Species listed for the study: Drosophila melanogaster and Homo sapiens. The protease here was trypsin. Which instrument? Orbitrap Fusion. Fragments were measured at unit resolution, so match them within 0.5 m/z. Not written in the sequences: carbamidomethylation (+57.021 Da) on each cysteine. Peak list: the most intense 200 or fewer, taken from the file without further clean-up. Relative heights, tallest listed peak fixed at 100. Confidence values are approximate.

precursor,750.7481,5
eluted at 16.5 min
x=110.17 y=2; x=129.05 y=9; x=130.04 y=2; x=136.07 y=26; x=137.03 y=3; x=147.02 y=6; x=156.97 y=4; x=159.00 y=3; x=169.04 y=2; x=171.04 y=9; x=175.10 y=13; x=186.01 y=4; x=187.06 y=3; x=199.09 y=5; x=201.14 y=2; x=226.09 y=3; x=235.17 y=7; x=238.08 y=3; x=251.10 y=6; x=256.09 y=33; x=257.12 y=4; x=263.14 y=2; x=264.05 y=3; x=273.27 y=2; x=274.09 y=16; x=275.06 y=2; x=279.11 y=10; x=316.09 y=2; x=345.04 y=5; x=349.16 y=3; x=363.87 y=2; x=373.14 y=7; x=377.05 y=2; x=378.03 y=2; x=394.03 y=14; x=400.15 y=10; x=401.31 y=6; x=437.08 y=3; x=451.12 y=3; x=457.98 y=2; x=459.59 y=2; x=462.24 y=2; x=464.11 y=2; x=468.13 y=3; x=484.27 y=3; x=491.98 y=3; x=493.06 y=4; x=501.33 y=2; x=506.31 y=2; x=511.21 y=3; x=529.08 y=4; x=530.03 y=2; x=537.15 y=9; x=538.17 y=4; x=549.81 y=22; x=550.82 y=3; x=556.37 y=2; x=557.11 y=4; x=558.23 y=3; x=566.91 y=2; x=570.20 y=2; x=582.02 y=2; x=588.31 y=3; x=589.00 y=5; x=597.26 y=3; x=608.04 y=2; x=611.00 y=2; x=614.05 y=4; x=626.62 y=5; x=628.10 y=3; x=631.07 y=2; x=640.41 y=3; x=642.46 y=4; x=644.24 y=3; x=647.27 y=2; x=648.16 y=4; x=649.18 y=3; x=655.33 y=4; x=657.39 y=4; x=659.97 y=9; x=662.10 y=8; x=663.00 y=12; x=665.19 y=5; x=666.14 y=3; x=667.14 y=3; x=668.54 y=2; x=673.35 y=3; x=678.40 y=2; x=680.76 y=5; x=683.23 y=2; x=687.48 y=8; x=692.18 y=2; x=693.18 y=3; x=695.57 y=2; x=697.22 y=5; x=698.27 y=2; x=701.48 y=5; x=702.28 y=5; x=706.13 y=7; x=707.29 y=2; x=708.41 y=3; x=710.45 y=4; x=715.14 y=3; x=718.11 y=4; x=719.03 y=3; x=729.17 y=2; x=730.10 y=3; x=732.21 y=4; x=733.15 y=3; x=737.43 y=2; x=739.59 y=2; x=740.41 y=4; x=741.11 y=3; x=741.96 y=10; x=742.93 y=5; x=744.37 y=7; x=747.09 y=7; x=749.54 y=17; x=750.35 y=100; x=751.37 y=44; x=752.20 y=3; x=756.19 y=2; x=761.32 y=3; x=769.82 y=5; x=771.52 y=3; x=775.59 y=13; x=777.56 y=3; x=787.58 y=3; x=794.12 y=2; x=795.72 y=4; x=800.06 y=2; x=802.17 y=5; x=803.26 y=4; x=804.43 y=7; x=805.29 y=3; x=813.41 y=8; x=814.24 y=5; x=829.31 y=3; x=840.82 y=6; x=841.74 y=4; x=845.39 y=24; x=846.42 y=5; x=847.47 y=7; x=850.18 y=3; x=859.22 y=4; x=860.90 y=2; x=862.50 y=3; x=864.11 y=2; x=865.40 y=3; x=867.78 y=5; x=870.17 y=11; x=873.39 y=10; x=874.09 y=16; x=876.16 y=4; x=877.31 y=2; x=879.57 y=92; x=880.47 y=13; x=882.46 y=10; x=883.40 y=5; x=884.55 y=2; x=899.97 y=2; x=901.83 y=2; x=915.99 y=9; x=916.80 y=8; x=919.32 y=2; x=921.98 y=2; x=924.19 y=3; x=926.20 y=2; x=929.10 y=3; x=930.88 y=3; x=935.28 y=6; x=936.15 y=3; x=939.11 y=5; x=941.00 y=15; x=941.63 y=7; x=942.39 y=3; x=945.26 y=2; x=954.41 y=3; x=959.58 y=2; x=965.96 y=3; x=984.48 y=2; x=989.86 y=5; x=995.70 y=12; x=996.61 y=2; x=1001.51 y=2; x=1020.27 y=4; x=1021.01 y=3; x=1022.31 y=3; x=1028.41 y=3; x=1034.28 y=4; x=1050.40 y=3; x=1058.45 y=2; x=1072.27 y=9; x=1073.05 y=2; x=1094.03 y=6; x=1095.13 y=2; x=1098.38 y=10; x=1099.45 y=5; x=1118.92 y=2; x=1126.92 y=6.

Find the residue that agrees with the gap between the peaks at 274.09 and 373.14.
The gap equals 99.05 and corresponds to valine (V), which has a residue mass of 99.07.

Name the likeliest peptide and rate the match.
SSVVYDDYGQPTNHFYLHESSPQPQAHQHPQR (almost certain, 99%)

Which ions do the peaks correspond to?
y22^3 879.57
b3-H2O 256.09
Y immonium 136.07
y9^2 549.81
b3 274.09
y1 175.10
y19^3 775.59
y25^3 995.70
y3 400.15
y7 873.39
y9 1098.38
y15^2 882.46
y4 537.15
y27^3 or b28^3 1072.27
y20^3 813.41
b4 373.14
y9 M+1 1099.45
y4 M+1 538.17
y8 1001.51

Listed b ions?
b3 and b4.

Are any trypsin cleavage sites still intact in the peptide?
There are none.